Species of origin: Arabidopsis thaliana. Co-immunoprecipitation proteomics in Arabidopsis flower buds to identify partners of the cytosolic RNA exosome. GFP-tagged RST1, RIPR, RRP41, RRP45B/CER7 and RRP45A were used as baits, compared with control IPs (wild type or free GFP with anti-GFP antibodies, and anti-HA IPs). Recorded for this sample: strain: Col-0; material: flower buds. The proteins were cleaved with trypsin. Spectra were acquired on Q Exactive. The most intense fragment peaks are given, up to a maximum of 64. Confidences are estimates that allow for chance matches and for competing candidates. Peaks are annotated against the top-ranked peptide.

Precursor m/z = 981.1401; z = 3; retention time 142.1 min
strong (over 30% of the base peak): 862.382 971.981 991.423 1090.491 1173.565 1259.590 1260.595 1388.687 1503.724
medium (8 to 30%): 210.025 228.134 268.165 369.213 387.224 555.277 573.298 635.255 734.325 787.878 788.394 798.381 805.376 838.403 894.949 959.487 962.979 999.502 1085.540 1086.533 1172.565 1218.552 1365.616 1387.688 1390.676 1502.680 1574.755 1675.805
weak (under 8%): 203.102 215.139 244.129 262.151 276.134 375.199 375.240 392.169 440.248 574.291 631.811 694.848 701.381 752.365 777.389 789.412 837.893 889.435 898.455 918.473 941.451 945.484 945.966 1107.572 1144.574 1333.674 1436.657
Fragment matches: {"228.134": "b2", "244.129": "int. ATA", "375.199": "b3", "392.169": "y3", "635.255": "y5", "734.325": "y6", "862.382": "y8", "918.473": "b8", "991.423": "y9", "1086.533": "b9-H2O", "1090.491": "y10", "1218.552": "y11", "1365.616": "y12", "1436.657": "y13"}
Proposed peptide: LNFPEGFIWGTATAAFQVEGAVNEGC[Carbamidomethyl]R, 0.99
Calculated monoisotopic mass: 2940.3865 Da
Precursor error: +4.1 ppm
Matched intensity: 24%
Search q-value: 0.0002
Observed mass: 2940.398 Da